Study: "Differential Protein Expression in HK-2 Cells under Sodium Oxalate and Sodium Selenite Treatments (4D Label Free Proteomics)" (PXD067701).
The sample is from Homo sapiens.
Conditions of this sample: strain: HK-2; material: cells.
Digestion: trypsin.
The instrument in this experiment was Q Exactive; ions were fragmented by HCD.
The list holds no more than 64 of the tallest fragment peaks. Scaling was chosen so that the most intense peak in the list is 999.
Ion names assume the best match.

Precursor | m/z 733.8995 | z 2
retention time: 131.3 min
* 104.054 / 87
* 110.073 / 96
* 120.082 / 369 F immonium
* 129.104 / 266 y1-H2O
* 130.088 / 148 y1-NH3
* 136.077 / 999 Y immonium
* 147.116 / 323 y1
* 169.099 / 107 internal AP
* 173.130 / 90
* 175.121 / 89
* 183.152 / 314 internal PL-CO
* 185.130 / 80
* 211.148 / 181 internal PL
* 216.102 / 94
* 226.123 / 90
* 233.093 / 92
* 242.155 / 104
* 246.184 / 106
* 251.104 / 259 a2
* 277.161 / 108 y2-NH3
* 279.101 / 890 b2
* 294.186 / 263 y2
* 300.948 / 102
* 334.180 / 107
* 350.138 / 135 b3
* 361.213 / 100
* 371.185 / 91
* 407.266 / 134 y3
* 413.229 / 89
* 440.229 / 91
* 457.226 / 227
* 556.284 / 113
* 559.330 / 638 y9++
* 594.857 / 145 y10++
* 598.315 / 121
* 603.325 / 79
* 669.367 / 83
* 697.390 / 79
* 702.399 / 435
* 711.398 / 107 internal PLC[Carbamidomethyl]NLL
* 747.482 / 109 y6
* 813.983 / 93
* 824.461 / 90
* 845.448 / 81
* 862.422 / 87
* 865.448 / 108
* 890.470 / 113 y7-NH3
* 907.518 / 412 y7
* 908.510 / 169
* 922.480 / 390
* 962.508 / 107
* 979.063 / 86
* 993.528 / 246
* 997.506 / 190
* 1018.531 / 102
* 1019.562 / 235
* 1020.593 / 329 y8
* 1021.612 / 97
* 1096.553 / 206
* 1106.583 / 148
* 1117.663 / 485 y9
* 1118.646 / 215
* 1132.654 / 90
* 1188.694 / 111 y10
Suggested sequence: YDAPLC[Carbamidomethyl]NLLLFK
Estimated confidence: confident, 99%
Modifications: carbamidomethylation on C6
Theoretical neutral mass: 1465.7639 Da
Matched intensity: 56%
Taxon: Homo sapiens
Measured neutral mass: 1465.784 Da
Termini: one end was not made by the enzyme